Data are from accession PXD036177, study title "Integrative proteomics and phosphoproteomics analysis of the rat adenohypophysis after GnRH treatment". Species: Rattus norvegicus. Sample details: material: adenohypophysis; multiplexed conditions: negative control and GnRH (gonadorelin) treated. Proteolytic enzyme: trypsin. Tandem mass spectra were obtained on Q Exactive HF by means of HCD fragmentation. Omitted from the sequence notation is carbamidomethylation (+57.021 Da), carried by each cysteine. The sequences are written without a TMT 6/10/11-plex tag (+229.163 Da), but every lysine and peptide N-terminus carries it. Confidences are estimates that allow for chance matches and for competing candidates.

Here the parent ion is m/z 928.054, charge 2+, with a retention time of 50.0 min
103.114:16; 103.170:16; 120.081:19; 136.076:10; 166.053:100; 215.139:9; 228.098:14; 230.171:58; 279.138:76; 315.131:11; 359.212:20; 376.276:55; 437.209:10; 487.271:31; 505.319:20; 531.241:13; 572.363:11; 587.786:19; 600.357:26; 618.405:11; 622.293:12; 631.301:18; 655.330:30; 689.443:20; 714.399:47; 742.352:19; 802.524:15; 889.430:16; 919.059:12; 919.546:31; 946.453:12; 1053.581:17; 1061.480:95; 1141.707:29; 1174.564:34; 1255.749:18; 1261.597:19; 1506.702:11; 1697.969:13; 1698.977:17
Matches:
- EQINPLEIALEK (very high, 99%)
Modifications: only the fixed ones
Formula: C78[13C]8H145N17[15N]2O25
Calculated mass: 1854.0868 Da
Bonds covered: 9 of 11
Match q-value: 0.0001
Precursor neutral mass: 1854.093 Da
Order not fixed by the main ion series: P5-E7
Marked peaks: 230.17 -> cleaved tag; 359.21 -> b1+; 376.28 -> y1+; 487.27 -> b2+; 505.32 -> y2+; 572.36 -> a3+; 600.36 -> b3+; 618.41 -> y3+; 689.44 -> y4+; 714.40 -> b4+; 802.52 -> y5+; 919.55 -> precursor-NH3++; 1053.58 -> b7+; 1141.71 -> y8+; 1255.75 -> y9+